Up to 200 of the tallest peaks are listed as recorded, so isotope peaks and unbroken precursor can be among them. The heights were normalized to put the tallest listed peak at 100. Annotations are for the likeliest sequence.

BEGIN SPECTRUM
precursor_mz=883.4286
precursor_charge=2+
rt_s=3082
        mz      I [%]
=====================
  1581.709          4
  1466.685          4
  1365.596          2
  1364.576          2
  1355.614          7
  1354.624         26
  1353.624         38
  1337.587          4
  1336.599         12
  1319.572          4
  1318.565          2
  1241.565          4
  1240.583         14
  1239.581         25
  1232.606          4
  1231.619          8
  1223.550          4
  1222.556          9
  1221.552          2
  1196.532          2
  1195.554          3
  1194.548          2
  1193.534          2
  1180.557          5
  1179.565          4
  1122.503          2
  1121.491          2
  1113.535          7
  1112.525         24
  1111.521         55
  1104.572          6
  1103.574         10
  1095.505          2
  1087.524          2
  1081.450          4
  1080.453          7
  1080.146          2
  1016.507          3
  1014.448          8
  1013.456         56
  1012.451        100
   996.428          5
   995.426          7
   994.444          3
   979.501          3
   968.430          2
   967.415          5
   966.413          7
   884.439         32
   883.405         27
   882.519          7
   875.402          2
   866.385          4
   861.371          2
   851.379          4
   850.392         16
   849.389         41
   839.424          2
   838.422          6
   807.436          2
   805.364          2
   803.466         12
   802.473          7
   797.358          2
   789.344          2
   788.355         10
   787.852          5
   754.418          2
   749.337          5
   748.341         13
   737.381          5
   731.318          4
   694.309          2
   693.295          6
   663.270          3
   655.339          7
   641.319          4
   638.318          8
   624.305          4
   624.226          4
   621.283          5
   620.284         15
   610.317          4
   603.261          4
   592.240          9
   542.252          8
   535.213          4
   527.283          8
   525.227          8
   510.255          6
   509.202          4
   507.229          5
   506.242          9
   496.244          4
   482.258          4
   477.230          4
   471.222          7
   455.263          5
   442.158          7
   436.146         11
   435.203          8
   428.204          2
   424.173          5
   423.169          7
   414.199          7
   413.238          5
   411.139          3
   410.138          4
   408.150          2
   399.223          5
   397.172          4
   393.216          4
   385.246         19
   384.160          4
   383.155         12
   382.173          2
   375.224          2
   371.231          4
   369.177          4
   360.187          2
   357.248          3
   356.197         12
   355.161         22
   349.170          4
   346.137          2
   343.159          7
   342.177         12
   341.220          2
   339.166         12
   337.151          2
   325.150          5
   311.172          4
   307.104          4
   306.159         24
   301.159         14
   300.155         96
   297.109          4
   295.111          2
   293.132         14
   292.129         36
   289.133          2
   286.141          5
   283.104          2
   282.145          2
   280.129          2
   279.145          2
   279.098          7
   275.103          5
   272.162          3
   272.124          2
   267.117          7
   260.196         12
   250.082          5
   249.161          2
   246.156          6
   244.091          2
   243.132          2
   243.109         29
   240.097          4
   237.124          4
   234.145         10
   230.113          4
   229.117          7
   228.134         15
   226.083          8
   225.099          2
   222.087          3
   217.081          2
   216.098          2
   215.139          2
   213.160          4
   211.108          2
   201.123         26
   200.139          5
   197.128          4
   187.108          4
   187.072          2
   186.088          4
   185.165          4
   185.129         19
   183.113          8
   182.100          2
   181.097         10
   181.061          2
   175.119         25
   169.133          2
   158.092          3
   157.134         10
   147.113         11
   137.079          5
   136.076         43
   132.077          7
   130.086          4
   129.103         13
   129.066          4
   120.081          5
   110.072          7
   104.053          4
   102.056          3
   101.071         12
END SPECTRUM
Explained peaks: 175.119: y1+ +R | 306.159: y2+ +M | 435.203: y3+ +E | 506.242: y4+ +A | 620.284: y5+ +N | 748.341: y6+ +Q | 849.389: y7+ +T | 1012.451: y8+ +Y | 1111.521: y9+ +V | 1239.581: y10+ +Q | 1353.624: y11+ +N | 185.129: b2+ +IA | 300.155: b3+ +D | 413.238: b4+ +I | 527.283: b5+ +N | 655.339: b6+ +Q | 158.092: y1-NH3+ | 289.133: y2-NH3+ | 603.261: y5-NH3+ | 731.318: y6-NH3+ | 994.444: y8-H2O+ | 995.426: y8-NH3+ | 1222.556: y10-NH3+ | 1336.599: y11-NH3+ | 282.145: b3-H2O+ | 510.255: b5-NH3+ | 638.318: b6-NH3+ | 737.381: b7-NH3+ | 157.134: a2+ | 272.162: a3+ | 385.246: a4+ | 186.088: NA internal | 187.072: AD internal | 200.139: IN-CO internal | 201.123: DI-CO internal | 228.134: IN internal | 229.117: DI internal | 230.113: TQ internal | 243.109: NQ internal | 342.177: NQV internal | 343.159: DIN internal | 414.199: ADIN internal | 455.263: INQV internal | 471.222: DINQ internal | 101.071: imm. Q | 102.056: imm. E | 104.053: imm. M | 136.076: imm. Y | 137.079: imm. Y iso1 | 301.159: b3+ iso1 | 621.283: y5+ iso1 | 850.392: y7+ iso1 | 996.428: y8-NH3+ iso1 | 1013.456: y8+ iso1 | 1112.525: y9+ iso1 | 1113.535: y9+ iso2 | 1223.550: y10-NH3+ iso1 | 1240.583: y10+ iso1 | 1354.624: y11+ iso1
Proposed peptide: IADINQVYTQNAEMR, 0.99
Modifications: none; Formula: C74H120N22O26S; Mass error: -2.2 ppm; Intensity explained: 56%; Bond coverage: 13 of 14; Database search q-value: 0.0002; Organism: Drosophila melanogaster; Precursor neutral mass: 1764.843 Da

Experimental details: The biological material was derived from Drosophila melanogaster. The digesting enzyme was trypsin. Setup: Q Exactive, HCD.